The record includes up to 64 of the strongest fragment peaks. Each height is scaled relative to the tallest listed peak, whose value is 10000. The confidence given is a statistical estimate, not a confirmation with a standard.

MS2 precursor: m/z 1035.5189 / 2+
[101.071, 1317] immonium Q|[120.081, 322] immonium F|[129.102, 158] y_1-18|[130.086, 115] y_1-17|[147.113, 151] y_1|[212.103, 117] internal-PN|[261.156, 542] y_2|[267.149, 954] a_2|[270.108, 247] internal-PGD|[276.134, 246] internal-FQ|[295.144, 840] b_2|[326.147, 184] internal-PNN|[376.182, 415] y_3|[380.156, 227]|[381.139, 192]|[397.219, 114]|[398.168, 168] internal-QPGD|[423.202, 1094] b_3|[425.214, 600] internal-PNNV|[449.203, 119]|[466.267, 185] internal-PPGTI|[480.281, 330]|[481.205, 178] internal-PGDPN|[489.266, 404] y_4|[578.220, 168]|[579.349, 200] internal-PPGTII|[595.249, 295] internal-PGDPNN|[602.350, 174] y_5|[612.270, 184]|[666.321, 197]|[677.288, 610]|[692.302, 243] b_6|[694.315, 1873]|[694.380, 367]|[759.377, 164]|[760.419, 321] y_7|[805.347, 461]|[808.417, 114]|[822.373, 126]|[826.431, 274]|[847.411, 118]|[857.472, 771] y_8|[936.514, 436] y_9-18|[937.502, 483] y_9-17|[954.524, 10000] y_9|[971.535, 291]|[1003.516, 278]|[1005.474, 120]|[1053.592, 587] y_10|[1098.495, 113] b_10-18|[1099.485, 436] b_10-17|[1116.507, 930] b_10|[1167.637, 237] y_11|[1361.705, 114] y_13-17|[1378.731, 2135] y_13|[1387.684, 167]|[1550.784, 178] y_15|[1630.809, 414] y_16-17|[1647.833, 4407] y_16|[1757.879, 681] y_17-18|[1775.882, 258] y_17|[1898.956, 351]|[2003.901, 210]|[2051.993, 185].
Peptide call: FFQPGDPNNVPPGTIIDNK
Estimated probability: 0.99
Modifications: none; Elemental formula: C94H140N24O29; Monoisotopic mass: 2069.0218 Da; Error: +0.7 ppm; Share of listed intensity explained: 81%; Bond coverage: 14 of 18; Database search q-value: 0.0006; Measured neutral mass: 2069.023 Da

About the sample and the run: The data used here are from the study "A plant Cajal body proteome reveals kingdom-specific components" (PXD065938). Organism(s): Nicotiana benthamiana. Conditions of this sample: material: leaf nuclear fractions and isolated Cajal bodies; extract: fluorescence-activated sorted nuclei and particles, crosslink reversed; method: label-free, Orbitrap Exploris 480, top20 HCD; pooled peak list. Proteins were subjected to digestion with trypsin. Processing: isotope clusters collapsed and converted to charge 1; other peaks left as measured.